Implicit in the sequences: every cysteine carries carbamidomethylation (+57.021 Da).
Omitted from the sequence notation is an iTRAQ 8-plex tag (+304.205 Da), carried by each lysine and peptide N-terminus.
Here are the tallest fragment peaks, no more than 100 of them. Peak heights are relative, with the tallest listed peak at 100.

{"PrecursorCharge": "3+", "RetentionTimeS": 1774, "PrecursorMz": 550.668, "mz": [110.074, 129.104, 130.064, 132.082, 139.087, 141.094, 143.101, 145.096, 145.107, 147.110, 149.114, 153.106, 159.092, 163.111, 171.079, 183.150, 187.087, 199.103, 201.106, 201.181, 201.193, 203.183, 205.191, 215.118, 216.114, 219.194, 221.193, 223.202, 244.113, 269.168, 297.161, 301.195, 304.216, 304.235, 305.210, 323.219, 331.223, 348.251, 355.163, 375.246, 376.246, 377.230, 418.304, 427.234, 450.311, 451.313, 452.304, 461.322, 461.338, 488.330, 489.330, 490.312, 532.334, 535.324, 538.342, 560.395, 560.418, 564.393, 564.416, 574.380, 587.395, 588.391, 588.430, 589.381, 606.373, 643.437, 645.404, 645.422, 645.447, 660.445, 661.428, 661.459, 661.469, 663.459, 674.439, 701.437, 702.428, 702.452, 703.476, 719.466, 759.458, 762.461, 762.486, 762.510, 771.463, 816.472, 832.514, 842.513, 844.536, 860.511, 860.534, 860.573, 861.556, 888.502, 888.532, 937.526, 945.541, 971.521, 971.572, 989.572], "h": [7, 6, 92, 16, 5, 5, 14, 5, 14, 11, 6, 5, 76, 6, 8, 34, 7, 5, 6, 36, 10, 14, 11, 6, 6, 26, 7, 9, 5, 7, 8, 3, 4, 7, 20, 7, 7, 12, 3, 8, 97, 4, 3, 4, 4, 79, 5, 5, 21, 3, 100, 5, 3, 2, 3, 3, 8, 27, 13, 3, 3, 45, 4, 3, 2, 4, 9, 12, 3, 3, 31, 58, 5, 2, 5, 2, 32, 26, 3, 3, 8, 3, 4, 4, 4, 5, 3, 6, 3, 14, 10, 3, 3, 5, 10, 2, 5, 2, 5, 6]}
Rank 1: ALVGGWTPIK
Probability correct: 0.99
Elemental formula: C64[13C]14H128N18[15N]2O18
Theoretical neutral mass: 1649.0126 Da
Matched intensity: 49%
Measured neutral mass: 1648.982 Da
Peaks accounted for:
- 159.092: imm W
- 199.103: int(TP)
- 305.210: tag ion
- 331.223: y3(2+)
- 348.251: a1
- 376.246: b1
- 451.313: y1
- 461.338: a2
- 489.330: b2
- 560.418: a3
- 564.393: y2
- 588.391: b3
- 643.437: y3-18
- 645.422: b4
- 661.459: y3
- 674.439: a5
- 702.452: b5
- 762.510: y4
- 860.534: a6
- 888.532: b6
- 971.572: b7-18
- 989.572: b7

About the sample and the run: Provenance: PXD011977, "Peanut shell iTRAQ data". Biological source: Arachis hypogaea. The sample: run type: fraction series; material: shell; extract: high-pH reversed-phase peptide fraction; itraq channels: mixed treatment conditions. enzyme=trypsin. Recorded on TripleTOF 5600.